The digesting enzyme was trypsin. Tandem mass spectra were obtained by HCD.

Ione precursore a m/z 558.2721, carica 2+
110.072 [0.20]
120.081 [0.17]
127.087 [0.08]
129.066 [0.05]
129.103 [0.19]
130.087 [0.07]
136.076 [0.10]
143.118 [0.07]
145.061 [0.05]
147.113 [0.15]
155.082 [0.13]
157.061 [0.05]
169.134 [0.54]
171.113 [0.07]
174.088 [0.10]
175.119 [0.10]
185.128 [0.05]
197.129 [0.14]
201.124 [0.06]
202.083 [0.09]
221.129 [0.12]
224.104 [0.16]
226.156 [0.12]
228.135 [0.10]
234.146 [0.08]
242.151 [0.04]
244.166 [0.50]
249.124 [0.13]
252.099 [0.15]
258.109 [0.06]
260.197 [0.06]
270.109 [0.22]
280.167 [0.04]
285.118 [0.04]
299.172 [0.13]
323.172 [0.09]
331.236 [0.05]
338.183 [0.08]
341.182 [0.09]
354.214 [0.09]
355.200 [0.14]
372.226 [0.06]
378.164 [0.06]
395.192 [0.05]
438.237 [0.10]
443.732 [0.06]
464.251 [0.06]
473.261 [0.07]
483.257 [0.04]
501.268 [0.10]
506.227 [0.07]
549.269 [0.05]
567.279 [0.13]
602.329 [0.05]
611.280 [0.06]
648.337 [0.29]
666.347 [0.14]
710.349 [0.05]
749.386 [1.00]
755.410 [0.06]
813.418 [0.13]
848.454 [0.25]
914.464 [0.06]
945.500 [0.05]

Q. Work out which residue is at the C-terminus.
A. The residue is lysine (K).

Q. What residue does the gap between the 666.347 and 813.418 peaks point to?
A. The distance between the peaks is 147.071, which fits the residue mass of phenylalanine (F), 147.068.

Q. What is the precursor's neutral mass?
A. A neutral mass of 1114.530 Da follows from (m/z − 1.00728) × 2.

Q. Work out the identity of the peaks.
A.
147.113 → y1+ +K
234.146 → y2+ +S
438.237 → y4+ +GF
567.279 → y5+ +E
666.347 → y6+ +V
813.418 → y7+ +F
914.464 → y8+ +T
202.083 → b2+ +NS
549.269 → b5+ +TFV
129.103 → y1-H2O+
130.087 → y1-NH3+
648.337 → y6-H2O+
285.118 → b3-H2O+
174.088 → a2+
120.081 → imm F

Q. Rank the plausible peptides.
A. NSTFVEGFSK (confident, 99%)

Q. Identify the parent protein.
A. TBCC domain-containing protein 1 (CFC21_083059, A0A9R1I755), residues 314 to 323 (other genes whose proteins hold it: 5).

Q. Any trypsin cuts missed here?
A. Count: 0.

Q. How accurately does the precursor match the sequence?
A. Compared with the calculated m/z (558.2720), the error amounts to +0.1 ppm.

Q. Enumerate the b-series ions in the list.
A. b2 and b5.